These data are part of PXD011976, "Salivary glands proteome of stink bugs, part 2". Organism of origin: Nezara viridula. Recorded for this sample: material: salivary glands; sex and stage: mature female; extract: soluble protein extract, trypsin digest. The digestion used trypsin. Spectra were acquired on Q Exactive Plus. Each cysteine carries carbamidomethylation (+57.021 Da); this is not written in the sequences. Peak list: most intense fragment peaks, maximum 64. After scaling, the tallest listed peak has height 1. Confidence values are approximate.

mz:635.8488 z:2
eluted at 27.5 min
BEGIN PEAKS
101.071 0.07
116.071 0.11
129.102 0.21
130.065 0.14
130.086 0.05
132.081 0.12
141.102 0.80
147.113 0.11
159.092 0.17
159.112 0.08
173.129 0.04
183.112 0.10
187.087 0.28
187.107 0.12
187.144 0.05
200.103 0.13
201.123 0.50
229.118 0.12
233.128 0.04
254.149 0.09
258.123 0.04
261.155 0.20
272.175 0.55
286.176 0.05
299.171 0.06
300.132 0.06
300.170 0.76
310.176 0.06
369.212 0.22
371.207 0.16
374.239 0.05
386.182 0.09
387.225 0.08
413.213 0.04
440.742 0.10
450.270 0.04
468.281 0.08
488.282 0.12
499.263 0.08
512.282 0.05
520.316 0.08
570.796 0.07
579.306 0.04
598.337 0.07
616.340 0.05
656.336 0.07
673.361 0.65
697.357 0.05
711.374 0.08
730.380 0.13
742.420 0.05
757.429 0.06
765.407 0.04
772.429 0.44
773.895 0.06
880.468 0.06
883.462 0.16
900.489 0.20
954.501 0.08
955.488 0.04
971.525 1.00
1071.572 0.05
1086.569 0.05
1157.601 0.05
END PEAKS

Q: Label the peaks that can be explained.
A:
- 147.113: y_1 +K
- 261.155: y_2 +N
- 374.239: y_3 +I
- 488.282: y_4 +N
- 616.340: y_5 +Q
- 673.361: y_6 +G
- 772.429: y_7 +V
- 900.489: y_8 +Q
- 971.525: y_9 +A
- 1157.601: y_10 +W
- 579.306: y_10^2
- 300.170: b_2 +LW
- 371.207: b_3 +A
- 499.263: b_4 +Q
- 598.337: b_5 +V
- 129.102: y_1-H2O
- 130.086: y_1-NH3
- 656.336: y_6-NH3
- 883.462: y_8-NH3
- 954.501: y_9-NH3
- 570.796: y_10-NH3^2
- 765.407: b_7-H2O
- 272.175: a_2
- 200.103: int AQ
- 258.123: int WA
- 299.171: int AQV
- 300.132: int GQN
- 386.182: int WAQ
- 413.213: int QVGQ
- 101.071: imm. Q
- 159.092: imm. W

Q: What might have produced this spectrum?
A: LWAQVGQNINK, almost certain

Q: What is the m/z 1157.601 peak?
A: The signal at m/z 1157.601 corresponds to y_10, namely the last 10 residues (WAQVGQNINK), charge 1+.

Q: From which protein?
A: Multifunctional fusion protein (NEZAVI_LOCUS13741, A0A9P0HP40), residues 299 to 309.

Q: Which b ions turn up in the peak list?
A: b2, b3, b4 and b5.

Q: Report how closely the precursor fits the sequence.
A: Using the theoretical m/z of 635.8488, one obtains an error of +0.1 ppm.